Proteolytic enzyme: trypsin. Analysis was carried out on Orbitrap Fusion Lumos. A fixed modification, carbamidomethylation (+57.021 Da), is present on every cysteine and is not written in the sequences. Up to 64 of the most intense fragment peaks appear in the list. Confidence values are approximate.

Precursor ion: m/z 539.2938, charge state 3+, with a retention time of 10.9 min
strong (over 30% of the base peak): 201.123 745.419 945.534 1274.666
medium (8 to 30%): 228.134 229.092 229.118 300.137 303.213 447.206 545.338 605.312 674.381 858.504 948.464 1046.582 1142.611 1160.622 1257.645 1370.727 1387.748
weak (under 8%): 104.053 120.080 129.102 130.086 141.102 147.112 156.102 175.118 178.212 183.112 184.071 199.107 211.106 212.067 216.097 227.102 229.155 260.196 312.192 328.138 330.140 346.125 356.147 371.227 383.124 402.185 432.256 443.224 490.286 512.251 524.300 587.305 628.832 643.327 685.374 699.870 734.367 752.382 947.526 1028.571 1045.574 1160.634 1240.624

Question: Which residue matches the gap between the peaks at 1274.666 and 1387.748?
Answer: The step is 113.082; leucine or isoleucine (L/I) has residue mass 113.084 and matches it.

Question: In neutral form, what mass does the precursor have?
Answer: Subtract 1.00728 from the m/z and multiply the result by 3: 1614.860 Da.

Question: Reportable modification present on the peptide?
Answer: No modification to report.

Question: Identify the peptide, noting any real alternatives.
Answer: DIINNTSLAELEKR
Assignment confidence: very strong, 99%

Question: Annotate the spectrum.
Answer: 175.118 [y1]; 201.123 [a2]; 211.106 [b2-H2O]; 216.097 [internal NT]; 228.134 [internal IN]; 229.092 [internal NN]; 229.118 [b2]; 303.213 [y2]; 330.140 [internal NNT]; 371.227 [internal LEK]; 432.256 [y3]; 443.224 [internal INNT]; 545.338 [y4]; 628.832 [y11-H2O++]; 674.381 [y5]; 685.374 [y12-H2O++]; 745.419 [y6]; 858.504 [y7]; 945.534 [y8]; 1028.571 [y9-H2O]; 1046.582 [y9]; 1142.611 [y10-H2O]; 1160.622 [y10]; 1257.645 [y11-NH3]; 1274.666 [y11]; 1370.727 [y12-NH3]; 1387.748 [y12]

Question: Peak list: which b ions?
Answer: b2.